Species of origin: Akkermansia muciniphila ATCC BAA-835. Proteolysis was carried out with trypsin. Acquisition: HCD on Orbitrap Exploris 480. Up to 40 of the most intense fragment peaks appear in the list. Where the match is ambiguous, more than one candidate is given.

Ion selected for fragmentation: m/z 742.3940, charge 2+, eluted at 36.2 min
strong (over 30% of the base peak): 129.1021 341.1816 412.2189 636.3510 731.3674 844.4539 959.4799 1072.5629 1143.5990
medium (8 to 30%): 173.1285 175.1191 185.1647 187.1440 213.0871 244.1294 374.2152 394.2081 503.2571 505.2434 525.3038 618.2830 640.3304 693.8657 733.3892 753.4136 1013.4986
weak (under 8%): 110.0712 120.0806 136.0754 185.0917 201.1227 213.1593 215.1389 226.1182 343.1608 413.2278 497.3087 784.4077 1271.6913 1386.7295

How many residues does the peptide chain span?
It contains 14 residues.

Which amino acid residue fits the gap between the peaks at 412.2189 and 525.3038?
The peaks are 113.0849 apart, matching leucine or isoleucine (L/I) with residue mass 113.0841.

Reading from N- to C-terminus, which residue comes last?
Arginine, i.e. R.

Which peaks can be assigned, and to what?
y1 +R 175.1191 | y4 +AGA 374.2152 | y5 +E 503.2571 | y6 +D 618.2830 | y7 +L 731.3674 | y8 +I 844.4539 | y9 +D 959.4799 | y10 +I 1072.5629 | y11 +A 1143.5990 | y12 +K 1271.6913 | y12++ 636.3510 | y13 +D 1386.7295 | y13++ 693.8657 | b2 +PD 213.0871 | b3 +K 341.1816 | b4 +A 412.2189 | b5 +I 525.3038 | b6 +D 640.3304 | b7 +I 753.4136 | b4-H2O 394.2081 | a2 185.0917 | a5 497.3087 | parent-H2O++ 733.3892 | internal DK 244.1294

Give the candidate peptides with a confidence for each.
  PDKAIDILDEAGAR - firm

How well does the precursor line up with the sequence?
Theoretical m/z 742.3912; mass error +3.8 ppm.

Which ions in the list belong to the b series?
b2, b3, b4, b5, b6 and b7.